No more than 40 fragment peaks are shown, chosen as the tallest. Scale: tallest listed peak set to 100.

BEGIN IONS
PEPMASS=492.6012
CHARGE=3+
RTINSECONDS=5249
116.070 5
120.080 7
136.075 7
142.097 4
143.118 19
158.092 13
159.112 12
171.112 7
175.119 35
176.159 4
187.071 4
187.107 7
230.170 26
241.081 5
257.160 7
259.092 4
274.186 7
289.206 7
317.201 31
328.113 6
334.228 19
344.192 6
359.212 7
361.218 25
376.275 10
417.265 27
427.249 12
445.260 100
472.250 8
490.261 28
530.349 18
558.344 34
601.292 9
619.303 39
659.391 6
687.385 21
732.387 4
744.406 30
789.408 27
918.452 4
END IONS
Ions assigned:
* 143.12 = int(GL-CO)
* 158.09 = y1-NH3
* 159.11 = int(SV-CO)
* 171.11 = int(GL)
* 175.12 = y1
* 187.07 = int(EG)
* 187.11 = int(SV)
* 230.17 = whole tag
* 241.08 = int(EE-H2O)
* 257.16 = y2-NH3
* 259.09 = int(EE)
* 274.19 = y2
* 289.21 = a1
* 317.20 = b1
* 344.19 = y3-NH3
* 361.22 = y3
* 417.27 = a2
* 427.25 = b2-H2O
* 445.26 = b2
* 472.25 = y4-H2O
* 490.26 = y4
* 530.35 = a3
* 558.34 = b3
* 601.29 = y5-H2O
* 619.30 = y5
* 659.39 = a4
* 687.39 = b4
* 732.39 = y6
* 744.41 = b5
* 789.41 = y7
* 918.45 = y8
Best candidate: [TMT6plex]-SQLEGLEESVR 0.99
Modifications: a TMT 6/10/11-plex tag on the N-terminus
Bond coverage: 10 of 10
Protein match: Plexin-B2 (PLXNB2, O15031)
Position in protein: 1236-1246
Residues the ladder does not order: none

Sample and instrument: The sample derives from Homo sapiens. Experimental condition: strain: KKU-213; material: biliary tract cancer cells; extract: whole proteome. The protease used was trypsin. The mass spectrometer was Q Exactive.